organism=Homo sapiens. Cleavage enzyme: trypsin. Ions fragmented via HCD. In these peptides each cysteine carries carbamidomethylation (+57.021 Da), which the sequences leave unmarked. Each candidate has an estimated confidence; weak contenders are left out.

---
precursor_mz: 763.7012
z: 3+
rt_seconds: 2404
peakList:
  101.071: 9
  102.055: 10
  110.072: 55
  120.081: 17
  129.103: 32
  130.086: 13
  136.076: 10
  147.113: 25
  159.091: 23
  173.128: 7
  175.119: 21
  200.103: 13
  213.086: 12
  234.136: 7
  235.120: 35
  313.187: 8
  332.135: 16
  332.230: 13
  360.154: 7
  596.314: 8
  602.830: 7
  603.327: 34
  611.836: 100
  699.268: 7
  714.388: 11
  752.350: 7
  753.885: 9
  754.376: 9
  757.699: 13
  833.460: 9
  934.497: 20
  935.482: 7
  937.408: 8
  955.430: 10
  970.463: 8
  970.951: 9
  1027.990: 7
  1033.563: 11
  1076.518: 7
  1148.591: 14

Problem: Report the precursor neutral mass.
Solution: The neutral mass is 2288.082 Da, from (m/z − 1.00728) × 3.

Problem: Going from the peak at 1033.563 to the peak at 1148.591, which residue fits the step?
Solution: For a gap of 115.028, the match is aspartate (D), with residue mass 115.027.

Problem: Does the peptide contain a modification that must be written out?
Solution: Modifications to report: none.

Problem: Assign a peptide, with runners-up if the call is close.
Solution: HPDFATTGQWDVTTERDGKK (almost certain, 99%)

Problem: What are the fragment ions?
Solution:
* 101.071 = Imm-Q
* 102.055 = Imm-E
* 110.072 = Imm-H
* 120.081 = Imm-F
* 129.103 = y1-H2O+
* 130.086 = y1-NH3+
* 147.113 = y1+
* 159.091 = Imm-W
* 213.086 = internal PD
* 235.120 = b2+
* 332.135 = b3-H2O+
* 332.230 = y3+
* 360.154 = internal PDF
* 714.388 = y6-H2O+
* 757.699 = parent-H2O+++
* 934.497 = y8+
* 937.408 = b9-H2O+
* 955.430 = b9+
* 1027.990 = y18++
* 1033.563 = y9+
* 1076.518 = y19++
* 1148.591 = y10+

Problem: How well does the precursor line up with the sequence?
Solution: Since the calculated m/z is 763.7013, the error works out to -0.2 ppm.

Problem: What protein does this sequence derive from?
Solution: Flavin-containing monooxygenase 3 (FMO3, P31513), residues 116 to 135.

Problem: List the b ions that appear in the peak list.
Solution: b2 and b9.